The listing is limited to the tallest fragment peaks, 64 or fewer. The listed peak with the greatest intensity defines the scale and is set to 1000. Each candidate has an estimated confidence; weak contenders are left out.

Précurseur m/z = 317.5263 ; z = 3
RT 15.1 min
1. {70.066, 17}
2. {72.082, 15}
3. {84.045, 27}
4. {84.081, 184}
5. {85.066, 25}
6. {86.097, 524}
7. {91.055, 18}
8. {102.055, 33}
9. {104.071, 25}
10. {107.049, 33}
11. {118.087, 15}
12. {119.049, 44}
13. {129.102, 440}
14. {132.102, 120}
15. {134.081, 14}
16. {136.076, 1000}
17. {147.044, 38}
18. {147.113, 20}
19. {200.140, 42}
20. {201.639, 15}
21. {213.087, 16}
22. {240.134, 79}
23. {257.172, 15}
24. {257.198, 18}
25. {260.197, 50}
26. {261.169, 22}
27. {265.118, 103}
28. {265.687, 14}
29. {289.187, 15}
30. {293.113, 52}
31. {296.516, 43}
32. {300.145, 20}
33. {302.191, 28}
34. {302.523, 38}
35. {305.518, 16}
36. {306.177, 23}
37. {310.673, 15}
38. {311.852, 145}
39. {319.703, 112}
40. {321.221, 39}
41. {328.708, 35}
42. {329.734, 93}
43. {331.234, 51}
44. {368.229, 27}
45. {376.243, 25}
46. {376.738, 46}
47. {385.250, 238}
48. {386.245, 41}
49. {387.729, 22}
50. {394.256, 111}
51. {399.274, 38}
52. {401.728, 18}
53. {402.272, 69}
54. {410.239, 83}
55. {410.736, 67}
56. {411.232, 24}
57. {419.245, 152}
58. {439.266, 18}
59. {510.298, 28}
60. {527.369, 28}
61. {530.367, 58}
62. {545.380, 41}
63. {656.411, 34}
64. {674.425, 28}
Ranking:
1. YEKKAAKL (prob. 99%)
Monoisotopic mass: 949.5597 Da; Precursor error: -2.7 ppm; Explained intensity: 60%; Bond coverage: 7 of 7; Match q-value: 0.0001; Observed mass: 949.557 Da; Residues the ladder does not order: none
Marked peaks: 136.076 (immonium Y), 86.097 (immonium L/I), 84.081 (immonium K-NH3), 311.852 (precursor-NH3+++), 132.102 (y1+), 394.256 (y7++), 265.118 (a2+), 329.734 (y6++), 410.239 (b7++), 402.272 (y4+), 530.367 (y5+), 293.113 (b2+), 331.234 (y3+), 260.197 (y2+), 200.140 (internal KA), 321.221 (y6-NH3++), 399.274 (internal KKAA), 102.055 (immonium E), 84.045 (immonium E-H2O), 401.728 (b7-NH3++), 257.198 (internal KK), 310.673 (b5++), 201.639 (y4++), 257.172 (y5-NH3++), 265.687 (y5++)

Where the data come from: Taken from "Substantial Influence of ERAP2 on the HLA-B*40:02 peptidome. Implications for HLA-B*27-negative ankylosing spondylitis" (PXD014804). The sample analysed here came from Homo sapiens. Sample conditions: strain: HMy2.C1R transfected with HLA-B*40:02; material: B lymphoblastoid cells; extract: HLA class I-bound peptides (W6/32 immunoaffinity, acid elution). The peptides under study were measured in the absence of a protease digestion step. Tandem mass spectra were obtained on Q Exactive by means of HCD fragmentation.